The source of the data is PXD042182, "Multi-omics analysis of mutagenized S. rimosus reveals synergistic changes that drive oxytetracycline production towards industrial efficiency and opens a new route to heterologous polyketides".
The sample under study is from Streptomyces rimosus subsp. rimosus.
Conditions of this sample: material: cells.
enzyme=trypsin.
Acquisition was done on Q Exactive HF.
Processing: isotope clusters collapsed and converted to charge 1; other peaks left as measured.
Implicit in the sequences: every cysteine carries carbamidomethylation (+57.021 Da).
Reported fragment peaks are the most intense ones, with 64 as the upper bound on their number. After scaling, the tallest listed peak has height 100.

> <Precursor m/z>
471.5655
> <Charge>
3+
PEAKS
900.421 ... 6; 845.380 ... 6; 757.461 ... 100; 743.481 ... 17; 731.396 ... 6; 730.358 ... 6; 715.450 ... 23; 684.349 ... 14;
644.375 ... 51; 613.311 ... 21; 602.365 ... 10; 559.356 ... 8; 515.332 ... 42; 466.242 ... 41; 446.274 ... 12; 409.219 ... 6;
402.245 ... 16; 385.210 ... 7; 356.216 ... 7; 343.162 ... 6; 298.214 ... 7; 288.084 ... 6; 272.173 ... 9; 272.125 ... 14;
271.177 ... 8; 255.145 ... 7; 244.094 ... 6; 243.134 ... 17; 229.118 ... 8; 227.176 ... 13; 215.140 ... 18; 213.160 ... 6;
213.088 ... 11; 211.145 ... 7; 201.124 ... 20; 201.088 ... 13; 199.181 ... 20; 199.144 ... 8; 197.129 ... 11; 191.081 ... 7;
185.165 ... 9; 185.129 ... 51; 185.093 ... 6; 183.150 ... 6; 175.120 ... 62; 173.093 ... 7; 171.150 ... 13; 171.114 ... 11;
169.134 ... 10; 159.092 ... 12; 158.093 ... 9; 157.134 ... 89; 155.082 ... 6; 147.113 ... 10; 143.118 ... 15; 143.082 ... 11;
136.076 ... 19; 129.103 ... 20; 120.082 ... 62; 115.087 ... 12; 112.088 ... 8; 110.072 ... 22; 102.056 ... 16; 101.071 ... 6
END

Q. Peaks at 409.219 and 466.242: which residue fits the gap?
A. Spacing 57.023 -> glycine (G), residue mass 57.021.

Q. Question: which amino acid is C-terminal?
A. Residue: arginine (R).

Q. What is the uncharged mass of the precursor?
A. 1411.675 Da, found by subtracting 1.00728 from the m/z and multiplying the difference by 3.

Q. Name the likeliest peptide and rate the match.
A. AAAEAVSEAFGFSR
P(correct): 0.98

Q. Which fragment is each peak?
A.
mz,ion
102.056,imm E
112.088,imm R-NH3
115.087,a2
120.082,imm F
143.082,b2
158.093,y1-NH3
175.120,y1
272.125,int. AAE
343.162,b4
409.219,y3
466.242,y4
613.311,y5
684.349,y6
900.421,y8

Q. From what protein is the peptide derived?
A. tetrahydrofolate synthase (fgs, A0ABY3Z699), residues 406 to 419.